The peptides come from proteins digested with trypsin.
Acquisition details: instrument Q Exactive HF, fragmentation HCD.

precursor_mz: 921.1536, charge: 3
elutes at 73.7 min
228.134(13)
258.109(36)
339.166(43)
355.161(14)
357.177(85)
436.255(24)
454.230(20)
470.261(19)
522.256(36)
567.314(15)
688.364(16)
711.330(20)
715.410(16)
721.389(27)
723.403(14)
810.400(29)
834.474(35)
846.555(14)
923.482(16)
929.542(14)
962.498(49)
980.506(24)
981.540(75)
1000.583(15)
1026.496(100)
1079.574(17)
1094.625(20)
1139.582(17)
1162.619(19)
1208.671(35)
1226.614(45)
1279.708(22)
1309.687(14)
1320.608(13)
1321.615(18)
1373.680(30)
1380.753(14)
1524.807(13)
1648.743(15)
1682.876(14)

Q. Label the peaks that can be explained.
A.
internal NL 228.134
b2 258.109
b3-H2O 339.166
internal PEGA 355.161
b3 357.177
y4 436.255
b4 454.230
internal PEGAVL 567.314
b7 711.330
y7 721.389
b8 810.400
y8 834.474
b9 923.482
b10-H2O 962.498
b10 980.506
y9 981.540
b11 1079.574
y10 1094.625
y11 1208.671
y12 1279.708
y13 1380.753
y15 1524.807
y17 1682.876

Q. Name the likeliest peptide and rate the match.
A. {"QEVPEGAVLGVGTGSTANLFIDAVAAFK": 0.99}
Likely interfering peptide: ELNLFSLPFLM[Oxidation]PDYK (2+, m/z 921.97): b4 470.261, y4 522.256, y8 1026.496, y9 1139.582, y10 1226.614, y11 1373.680